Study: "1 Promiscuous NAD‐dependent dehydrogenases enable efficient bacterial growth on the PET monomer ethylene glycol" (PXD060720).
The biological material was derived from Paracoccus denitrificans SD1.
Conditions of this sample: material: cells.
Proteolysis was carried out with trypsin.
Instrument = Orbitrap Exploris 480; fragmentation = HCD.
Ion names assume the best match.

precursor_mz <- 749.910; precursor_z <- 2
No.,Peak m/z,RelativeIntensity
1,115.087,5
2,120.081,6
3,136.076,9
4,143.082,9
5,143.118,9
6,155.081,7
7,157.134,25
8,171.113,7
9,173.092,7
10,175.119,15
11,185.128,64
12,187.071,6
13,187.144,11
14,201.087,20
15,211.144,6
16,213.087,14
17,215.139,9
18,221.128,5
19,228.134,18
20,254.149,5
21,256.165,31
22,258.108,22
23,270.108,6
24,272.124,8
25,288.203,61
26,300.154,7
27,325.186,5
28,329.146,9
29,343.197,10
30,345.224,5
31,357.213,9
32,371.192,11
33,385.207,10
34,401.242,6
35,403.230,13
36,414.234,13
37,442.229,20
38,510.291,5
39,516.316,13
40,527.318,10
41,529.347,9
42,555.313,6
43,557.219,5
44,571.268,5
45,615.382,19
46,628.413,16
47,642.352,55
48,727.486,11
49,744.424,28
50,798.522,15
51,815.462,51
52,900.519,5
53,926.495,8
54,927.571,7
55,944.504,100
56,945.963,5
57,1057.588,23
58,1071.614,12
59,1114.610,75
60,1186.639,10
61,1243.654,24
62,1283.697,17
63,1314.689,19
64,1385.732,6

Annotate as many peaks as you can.
  175.119 y1 +R
  288.203 y2 +L
  403.230 y3 +D
  516.316 y4 +I
  615.382 y5 +V
  744.424 y6 +E
  815.462 y7 +A
  944.504 y8 +E
  1057.588 y9 +I
  1114.610 y10 +G
  1243.654 y11 +E
  1314.689 y12 +A
  1385.732 y13 +A
  185.128 b2 +LA
  256.165 b3 +A
  385.207 b4 +E
  442.229 b5 +G
  555.313 b6 +I
  926.495 y8-H2O
  157.134 a2
  357.213 a4
  414.234 a5
  527.318 a6
  115.087 int(AA-CO)
  143.082 int(AA)
  143.118 int(GI-CO)
  171.113 int(GI)
  173.092 int(AE-CO)
  187.071 int(EG)
  201.087 int(AE)
  258.108 int(AEG)
  272.124 int(AAE)
  300.154 int(EGI)
  329.146 int(AAEG)
  371.192 int(AEGI)

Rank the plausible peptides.
LAAEGIEAEVIDLR, firm

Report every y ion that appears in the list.
y1, y2, y3, y4, y5, y6, y7, y8, y9, y10, y11, y12 and y13.

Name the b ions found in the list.
b2, b3, b4, b5 and b6.

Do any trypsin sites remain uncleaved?
Zero missed sites.

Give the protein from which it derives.
Pyruvate dehydrogenase E1 component subunit beta (Pden_3891, A1B8W3), residues 354 to 367.